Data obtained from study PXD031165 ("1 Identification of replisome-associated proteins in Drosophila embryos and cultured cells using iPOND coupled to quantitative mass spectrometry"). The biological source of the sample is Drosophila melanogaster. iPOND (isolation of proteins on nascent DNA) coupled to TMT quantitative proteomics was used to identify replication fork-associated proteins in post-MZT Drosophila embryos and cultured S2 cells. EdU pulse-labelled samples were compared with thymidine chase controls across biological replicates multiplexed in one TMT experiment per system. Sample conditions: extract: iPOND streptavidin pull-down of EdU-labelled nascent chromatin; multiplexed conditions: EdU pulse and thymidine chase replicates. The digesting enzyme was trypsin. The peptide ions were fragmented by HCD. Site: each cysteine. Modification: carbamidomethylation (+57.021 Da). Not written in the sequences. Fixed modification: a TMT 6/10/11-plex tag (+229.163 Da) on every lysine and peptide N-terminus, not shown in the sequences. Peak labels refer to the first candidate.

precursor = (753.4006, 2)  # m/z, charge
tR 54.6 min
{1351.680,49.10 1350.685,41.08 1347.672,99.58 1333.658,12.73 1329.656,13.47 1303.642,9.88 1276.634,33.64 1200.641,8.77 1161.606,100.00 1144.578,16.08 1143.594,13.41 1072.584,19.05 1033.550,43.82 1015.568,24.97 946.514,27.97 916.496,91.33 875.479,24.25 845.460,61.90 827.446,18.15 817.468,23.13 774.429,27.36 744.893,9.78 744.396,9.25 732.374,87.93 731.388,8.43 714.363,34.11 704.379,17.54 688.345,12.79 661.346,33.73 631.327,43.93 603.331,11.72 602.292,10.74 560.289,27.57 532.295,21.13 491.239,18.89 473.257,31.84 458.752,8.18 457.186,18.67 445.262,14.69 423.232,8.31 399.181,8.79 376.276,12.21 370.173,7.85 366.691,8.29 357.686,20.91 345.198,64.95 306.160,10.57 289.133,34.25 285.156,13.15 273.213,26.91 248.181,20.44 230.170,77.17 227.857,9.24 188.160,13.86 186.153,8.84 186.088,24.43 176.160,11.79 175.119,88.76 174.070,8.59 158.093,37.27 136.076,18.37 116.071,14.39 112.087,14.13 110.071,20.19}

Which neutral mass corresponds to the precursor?
Neutral mass = 2 × (m/z − 1.00728) = 1504.787 Da.

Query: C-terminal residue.
R = arginine.

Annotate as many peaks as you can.
175.119 is y_1 | 306.160 is y_2 | 491.239 is y_4 | 661.346 is y_6 | 774.429 is y_7 | 875.479 is y_8 | 946.514 is y_9 | 1033.550 is y_10 | 1161.606 is y_11 | 345.198 is b_1 | 473.257 is b_2 | 560.289 is b_3 | 631.327 is b_4 | 732.374 is b_5 | 845.460 is b_6 | 916.496 is b_7 | 1015.568 is b_8 | 1072.584 is b_9 | 1200.641 is b_10 | 158.093 is y_1-17 | 289.133 is y_2-17 | 1143.594 is y_11-18 | 1144.578 is y_11-17 | 714.363 is b_5-18 | 827.446 is b_6-18 | 445.262 is a_2 | 532.295 is a_3 | 603.331 is a_4 | 704.379 is a_5 | 817.468 is a_6 | 744.396 is precursor-18^2+ | 744.893 is precursor-17^2+ | 186.088 is internal GQ | 285.156 is internal VGQ | 112.087 is R-17 immonium | 230.170 is tag ion

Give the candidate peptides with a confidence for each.
DQSATIAVGQMR (confidence 0.99)

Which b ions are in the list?
b1, b2, b3, b4, b5, b6, b7, b8, b9 and b10.